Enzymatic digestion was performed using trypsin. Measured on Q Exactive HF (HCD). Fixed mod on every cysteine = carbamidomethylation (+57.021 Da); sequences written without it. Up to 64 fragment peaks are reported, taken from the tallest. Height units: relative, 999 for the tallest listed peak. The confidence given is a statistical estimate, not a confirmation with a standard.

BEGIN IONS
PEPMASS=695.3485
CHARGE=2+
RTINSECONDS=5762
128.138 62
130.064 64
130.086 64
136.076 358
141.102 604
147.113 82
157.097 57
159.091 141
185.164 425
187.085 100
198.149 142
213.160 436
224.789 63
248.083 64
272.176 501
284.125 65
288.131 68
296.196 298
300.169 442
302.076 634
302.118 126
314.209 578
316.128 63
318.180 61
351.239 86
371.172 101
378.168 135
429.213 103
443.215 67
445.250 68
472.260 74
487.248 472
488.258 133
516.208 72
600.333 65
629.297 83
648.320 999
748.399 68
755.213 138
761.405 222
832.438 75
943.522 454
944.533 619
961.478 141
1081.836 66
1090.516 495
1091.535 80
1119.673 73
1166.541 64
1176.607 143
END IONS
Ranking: {"IWEEAIPCLMK": 0.99}
Chemical formula: C63H100N14O17S2
Calculated monoisotopic mass: 1388.6832 Da
Precursor error: -0.6 ppm
Share of listed intensity explained: 34%
Backbone bonds with an ion: 6 of 10
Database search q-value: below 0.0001
Source protein: Phosphoribosylformylglycinamidine synthase subunit PurL (purL, A0A3S6QRW2)
Residues: 729-739
Neutral mass: 1388.682 Da
Residues whose order the peaks leave open: I1-W2, P7-M10
Peak identities:
y1 147.113
y5 648.320
y6 761.405
y7 832.438
y8 961.478
y9 1090.516
b2 300.169
b3 429.213
b5 629.297
y1-NH3 130.086
a2 272.176
int(IPC) 371.172
int(EEAI) 443.215
int(WEEA) 516.208
immonium W 159.091
Another precursor seems to contribute: LVTMPVFLPQDK (2+, m/z 694.39): b2 213.160, b3 314.209, b4 445.250, y4 487.248, y5 600.333, y8 943.522